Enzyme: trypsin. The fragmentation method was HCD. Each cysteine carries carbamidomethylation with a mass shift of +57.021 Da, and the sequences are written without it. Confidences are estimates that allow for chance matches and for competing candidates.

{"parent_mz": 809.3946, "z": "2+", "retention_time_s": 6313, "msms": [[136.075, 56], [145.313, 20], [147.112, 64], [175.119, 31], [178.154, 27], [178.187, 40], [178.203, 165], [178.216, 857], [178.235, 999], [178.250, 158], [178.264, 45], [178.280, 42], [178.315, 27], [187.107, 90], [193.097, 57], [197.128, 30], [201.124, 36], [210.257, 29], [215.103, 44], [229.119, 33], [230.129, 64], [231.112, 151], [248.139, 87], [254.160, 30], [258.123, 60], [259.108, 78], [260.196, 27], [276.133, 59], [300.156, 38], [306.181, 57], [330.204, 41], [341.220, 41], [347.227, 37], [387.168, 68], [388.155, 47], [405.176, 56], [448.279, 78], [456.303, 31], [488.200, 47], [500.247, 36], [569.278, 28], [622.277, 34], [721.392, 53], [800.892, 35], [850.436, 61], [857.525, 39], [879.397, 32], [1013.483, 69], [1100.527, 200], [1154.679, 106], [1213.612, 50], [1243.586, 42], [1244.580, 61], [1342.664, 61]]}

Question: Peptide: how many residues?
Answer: It contains 13 residues.

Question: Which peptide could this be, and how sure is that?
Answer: QFEISYECLTSLK 0.99

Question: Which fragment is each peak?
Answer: y9 at 1100.527, a2 at 248.139, y4 at 448.279, b2-NH3 at 259.108, y8 at 1013.483, b3-H2O at 387.168, y1 at 147.112, y7 at 850.436, y11 at 1342.664, b2-H2O at 258.123, b2 at 276.133, b3 at 405.176, Y immonium at 136.075, y6 at 721.392, y10 at 1213.612, b3-NH3 at 388.155, y3-NH3 at 330.204, y3 at 347.227, b4-H2O at 500.247, parent-NH3++ at 800.892, b7-H2O at 879.397, y2 at 260.196

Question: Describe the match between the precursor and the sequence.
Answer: Calc. m/z 809.3951, error -0.6 ppm.

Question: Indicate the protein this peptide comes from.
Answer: Histone chaperone ASF1B (ASF1B, Q9LS09), residues 23 to 35; the same sequence is also encoded elsewhere (other genes: 1).

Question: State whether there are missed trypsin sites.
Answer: No.